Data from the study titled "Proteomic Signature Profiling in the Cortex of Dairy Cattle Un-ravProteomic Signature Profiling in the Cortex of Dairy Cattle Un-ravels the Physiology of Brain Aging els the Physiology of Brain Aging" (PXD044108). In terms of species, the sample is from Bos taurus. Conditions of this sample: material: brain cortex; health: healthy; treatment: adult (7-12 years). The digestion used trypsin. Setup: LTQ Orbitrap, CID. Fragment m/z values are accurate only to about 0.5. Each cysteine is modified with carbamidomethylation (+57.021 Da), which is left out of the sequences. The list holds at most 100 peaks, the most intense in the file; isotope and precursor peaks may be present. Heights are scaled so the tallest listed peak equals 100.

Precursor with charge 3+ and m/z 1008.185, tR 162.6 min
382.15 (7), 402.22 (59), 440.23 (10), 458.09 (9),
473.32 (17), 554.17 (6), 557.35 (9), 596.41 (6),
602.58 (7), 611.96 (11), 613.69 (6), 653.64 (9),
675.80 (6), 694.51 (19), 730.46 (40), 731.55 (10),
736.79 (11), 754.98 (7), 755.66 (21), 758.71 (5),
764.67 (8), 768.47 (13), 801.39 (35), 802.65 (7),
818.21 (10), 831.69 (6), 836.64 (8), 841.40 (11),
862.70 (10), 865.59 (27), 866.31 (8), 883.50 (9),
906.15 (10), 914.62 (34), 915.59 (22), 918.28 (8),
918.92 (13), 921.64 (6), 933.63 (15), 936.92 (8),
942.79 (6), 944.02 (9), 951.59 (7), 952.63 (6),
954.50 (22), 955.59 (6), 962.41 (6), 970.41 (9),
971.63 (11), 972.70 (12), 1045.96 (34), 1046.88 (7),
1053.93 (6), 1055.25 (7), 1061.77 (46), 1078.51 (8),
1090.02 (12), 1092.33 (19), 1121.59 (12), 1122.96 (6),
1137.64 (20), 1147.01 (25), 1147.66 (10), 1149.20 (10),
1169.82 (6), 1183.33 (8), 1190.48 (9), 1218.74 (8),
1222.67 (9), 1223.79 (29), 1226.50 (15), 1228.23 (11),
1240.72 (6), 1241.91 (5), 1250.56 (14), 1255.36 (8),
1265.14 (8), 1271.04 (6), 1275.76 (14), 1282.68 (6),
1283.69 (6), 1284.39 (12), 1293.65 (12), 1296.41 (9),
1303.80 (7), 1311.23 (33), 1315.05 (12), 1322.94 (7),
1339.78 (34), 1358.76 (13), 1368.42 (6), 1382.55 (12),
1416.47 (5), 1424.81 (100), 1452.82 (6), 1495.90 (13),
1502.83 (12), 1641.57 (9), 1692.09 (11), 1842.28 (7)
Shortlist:
1. IPLQMEELNTAVYSSDGLFIAQEANLR (0.99)
PTMs: none
Monoisotopic mass: 3021.5117 Da
Bond coverage: 15 of 26
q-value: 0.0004
Protein: Reticulon (RTN4, F1N405)
Residues: 838-864
Residues the ladder does not order: I1-E7, N9-T10, S14-L18
Fragment annotation:
402.22 → y3
458.09 → y8++
473.32 → y4
602.58 → y5
694.51 → b6-H2O
730.46 → y6
731.55 → y6 M+1
801.39 → y7
841.40 → b7
914.62 → y8
915.59 → y8 M+1
954.50 → b8
955.59 → b8 M+1
972.70 → b18-H2O++
1045.96 → b19-H2O++
1055.25 → b19++
1061.77 → y9
1147.01 → b21++ or y21-H2O++
1169.82 → b10
1222.67 → b11-H2O
1240.72 → b11
1241.91 → b11 M+1
1275.76 → b23++
1311.23 → b24++
1339.78 → b12
1368.42 → b25++
1424.81 → b26++
1502.83 → b13